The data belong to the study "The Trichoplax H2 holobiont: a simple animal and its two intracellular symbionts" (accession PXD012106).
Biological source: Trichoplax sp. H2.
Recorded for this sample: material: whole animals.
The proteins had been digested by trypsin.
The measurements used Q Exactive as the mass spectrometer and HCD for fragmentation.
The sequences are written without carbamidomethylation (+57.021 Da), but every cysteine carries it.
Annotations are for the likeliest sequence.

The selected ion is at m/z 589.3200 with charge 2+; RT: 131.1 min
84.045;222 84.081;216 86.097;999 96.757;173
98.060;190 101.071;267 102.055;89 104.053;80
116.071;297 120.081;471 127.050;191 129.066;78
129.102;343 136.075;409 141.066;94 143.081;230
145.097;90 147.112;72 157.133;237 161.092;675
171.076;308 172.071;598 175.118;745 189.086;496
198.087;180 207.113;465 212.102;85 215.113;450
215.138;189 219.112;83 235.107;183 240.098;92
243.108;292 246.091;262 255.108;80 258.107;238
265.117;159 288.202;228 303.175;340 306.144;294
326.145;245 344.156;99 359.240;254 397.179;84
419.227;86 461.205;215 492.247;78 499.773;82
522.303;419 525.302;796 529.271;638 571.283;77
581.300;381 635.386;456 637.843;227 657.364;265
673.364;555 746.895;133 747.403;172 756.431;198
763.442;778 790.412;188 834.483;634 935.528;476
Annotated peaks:
84.045	imm(Q-NH3)
86.097	imm(L/I)
101.071	imm(Q)
136.075	imm(Y)
172.071	b3
175.118	y1
215.113	a4
243.108	b4
288.202	y2
326.145	b5-H2O
344.156	b5
359.240	y3
397.179	b6-H2O
522.303	y4
635.386	y5
763.442	y6
834.483	y7
935.528	y8
Leading candidate: GGGATAQLYAIR [confident]
Modifications: none | Theoretical neutral mass: 1176.6251 Da | Protein match: Small ribosomal subunit protein uS9 (TRIADDRAFT_35244, B3RL04) | Residues: 69-80